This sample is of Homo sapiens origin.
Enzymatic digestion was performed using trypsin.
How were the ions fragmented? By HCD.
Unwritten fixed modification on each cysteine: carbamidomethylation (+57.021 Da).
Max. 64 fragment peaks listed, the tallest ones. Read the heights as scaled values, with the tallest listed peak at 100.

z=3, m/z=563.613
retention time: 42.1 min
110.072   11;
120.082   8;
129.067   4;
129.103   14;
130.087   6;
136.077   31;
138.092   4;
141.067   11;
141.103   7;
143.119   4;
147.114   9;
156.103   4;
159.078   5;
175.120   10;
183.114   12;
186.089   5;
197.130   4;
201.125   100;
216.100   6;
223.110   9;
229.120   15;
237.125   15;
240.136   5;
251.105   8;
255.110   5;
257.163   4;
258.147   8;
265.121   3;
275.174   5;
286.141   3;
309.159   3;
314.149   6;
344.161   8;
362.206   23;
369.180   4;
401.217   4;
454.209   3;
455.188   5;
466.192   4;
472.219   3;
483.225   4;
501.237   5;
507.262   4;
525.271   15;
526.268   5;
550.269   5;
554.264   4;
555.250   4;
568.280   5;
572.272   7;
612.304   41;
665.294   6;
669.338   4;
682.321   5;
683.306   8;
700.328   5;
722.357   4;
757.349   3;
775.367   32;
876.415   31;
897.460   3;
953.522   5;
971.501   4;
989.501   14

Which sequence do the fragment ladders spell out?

The precursor's neutral mass is 1687.817 Da, given m/z 563.613 and charge 3+.

y ladder, read from the C-terminal end, beginning with water plus a proton (19.018):
y1 147.114: +128.096 = K
y2 275.174: +128.060 = Q
y3 362.206: +87.032 = S
y4 525.271: +163.065 = Y
y5 612.304: +87.033 = S
y6 775.367: +163.063 = Y
y7 876.415: +101.048 = T
y8 989.501: +113.086 = L/I
MH+ minus the last y ion: 699.32 = an unassigned stretch

b-ion series, N-terminus onward, starting at 1.007 (a proton):
b2 229.120: +228.113 = a gap consistent with D + L/I, or E + V, or M + P
b3 286.141: +57.021 = G
b5 501.237: +215.096 = a gap consistent with N + T, or Q + S
b6 572.272: +71.035 = A
b7 700.328: +128.056 = Q

These steps get as far as [gap 228.113]G[gap 215.096]AQLTYSYSQK, leaving the gaps open. L is written for L/I.

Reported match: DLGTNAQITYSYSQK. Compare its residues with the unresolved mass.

Gap 228.113 -> DL (228.111)
Gap 215.096 -> TN (215.091)
The peptide's calculated mass is 1687.805 Da.

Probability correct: 0.99
Assigned peaks: 129.103 [y1-H2O], 130.087 [y1-NH3], 136.077 [immonium Y], 138.092 [y2^2], 141.067 [GT-H2O internal], 147.114 [y1], 159.078 [GT internal], 186.089 [NA internal], 201.125 [a2], 216.100 [TN internal], 223.110 [YS-CO internal], 229.120 [b2], 237.125 [TY-CO internal], 251.105 [YS internal], 257.163 [y2-H2O], 258.147 [a3], 265.121 [TY internal], 275.174 [y2], 286.141 [b3], 314.149 [NAQ internal], 344.161 [GTNA internal], 362.206 [y3], 369.180 [b4-H2O], 483.225 [b5-H2O], 501.237 [b5], 507.262 [y4-H2O], 525.271 [y4], 554.264 [b6-H2O], 555.250 [b6-NH3], 572.272 [b6], 612.304 [y5], 682.321 [b7-H2O], 683.306 [b7-NH3], 700.328 [b7], 775.367 [y6], 876.415 [y7], 989.501 [y8]